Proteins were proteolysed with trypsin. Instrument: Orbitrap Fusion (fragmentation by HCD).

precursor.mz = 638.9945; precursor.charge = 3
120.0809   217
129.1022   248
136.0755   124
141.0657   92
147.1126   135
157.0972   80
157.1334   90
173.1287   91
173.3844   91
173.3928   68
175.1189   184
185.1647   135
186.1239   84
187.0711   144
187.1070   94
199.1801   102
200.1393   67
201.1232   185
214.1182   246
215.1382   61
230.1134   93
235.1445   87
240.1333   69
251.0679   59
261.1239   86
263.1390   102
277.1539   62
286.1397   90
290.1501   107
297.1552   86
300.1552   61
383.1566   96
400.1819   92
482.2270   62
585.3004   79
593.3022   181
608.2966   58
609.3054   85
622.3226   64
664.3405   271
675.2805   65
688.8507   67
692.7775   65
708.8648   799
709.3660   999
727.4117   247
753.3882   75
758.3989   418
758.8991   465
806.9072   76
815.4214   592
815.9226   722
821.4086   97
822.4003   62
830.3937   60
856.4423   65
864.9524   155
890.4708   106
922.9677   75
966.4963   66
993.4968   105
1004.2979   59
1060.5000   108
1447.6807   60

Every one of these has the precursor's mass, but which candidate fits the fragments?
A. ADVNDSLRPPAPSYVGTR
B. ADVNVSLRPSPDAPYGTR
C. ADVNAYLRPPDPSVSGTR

B (ADVNVSLRPSPDAPYGTR). The counts of b and y ions that match are 7 for A, 13 for B and 7 for C.

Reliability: 0.99
What each peak is:
immonium Y: 136.08
y1: 175.12
b2: 187.07
b3: 286.14
y5^2+: 297.16
b4-NH3: 383.16
b4: 400.18
y9^2+: 482.23
y5: 593.30
y6: 664.34
y13^2+: 708.86
y13^2+ M+1: 709.37
y14^2+: 758.40
y14^2+ M+1: 758.90
y15-NH3^2+: 806.91
y15^2+: 815.42
y15^2+ M+1: 815.92
y16-NH3^2+: 856.44
y16^2+: 864.95
y10: 1060.50